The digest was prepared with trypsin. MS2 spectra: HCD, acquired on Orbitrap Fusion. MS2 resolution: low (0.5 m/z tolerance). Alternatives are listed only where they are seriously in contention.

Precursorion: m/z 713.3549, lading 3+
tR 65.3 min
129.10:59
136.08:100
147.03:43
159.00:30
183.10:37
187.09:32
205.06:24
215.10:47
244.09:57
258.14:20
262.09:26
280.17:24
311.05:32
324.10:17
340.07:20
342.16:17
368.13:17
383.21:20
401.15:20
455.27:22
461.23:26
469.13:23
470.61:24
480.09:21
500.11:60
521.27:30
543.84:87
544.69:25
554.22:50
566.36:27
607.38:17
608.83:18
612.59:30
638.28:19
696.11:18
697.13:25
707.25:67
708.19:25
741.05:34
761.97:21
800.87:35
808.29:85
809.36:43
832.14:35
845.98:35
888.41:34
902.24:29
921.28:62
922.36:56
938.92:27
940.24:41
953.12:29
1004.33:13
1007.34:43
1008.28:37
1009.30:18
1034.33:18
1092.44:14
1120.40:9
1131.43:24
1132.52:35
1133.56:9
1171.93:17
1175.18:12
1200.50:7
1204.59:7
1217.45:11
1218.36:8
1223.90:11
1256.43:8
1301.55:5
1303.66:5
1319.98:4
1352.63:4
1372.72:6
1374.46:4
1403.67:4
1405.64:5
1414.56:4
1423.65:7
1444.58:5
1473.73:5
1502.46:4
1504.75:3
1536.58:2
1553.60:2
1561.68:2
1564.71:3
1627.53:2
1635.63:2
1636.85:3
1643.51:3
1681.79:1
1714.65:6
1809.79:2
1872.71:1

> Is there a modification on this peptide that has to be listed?
Negative.

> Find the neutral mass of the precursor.
2137.043 Da [(m/z − 1.00728) × 3].

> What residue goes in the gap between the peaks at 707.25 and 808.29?
The gap amounts to 101.04; the matching residue is threonine (T) at residue mass 101.05.

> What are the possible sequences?
EAQEKEYEPLLTWMKDK, 99%

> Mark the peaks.
147.03,y1 +K
262.09,y2 +D
521.27,y4 +MK
707.25,y5 +W
808.29,y6 +T
921.28,y7 +L
461.23,y7++
1034.33,y8 +L
1131.43,y9 +P
566.36,y9++
1423.65,y11 +YE
1809.79,y14 +EKE
1007.34,b8
1217.45,b10 +PL
938.92,b15++
129.10,y1-H2O
244.09,y2-H2O
1405.64,y11-H2O
311.05,b3-H2O
697.13,b6-H2O
543.84,b9-H2O++
1200.50,b10-NH3
1414.56,b12-NH3
136.08,Imm-Y
159.00,Imm-W
708.19,y5 isotope
1218.36,b10 isotope

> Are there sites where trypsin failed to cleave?
missed=2; after K5 and K15.

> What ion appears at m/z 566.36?
m/z 566.36 is assigned as y9++, that is, the last 9 residues (PLLTWMKDK), charge 2+.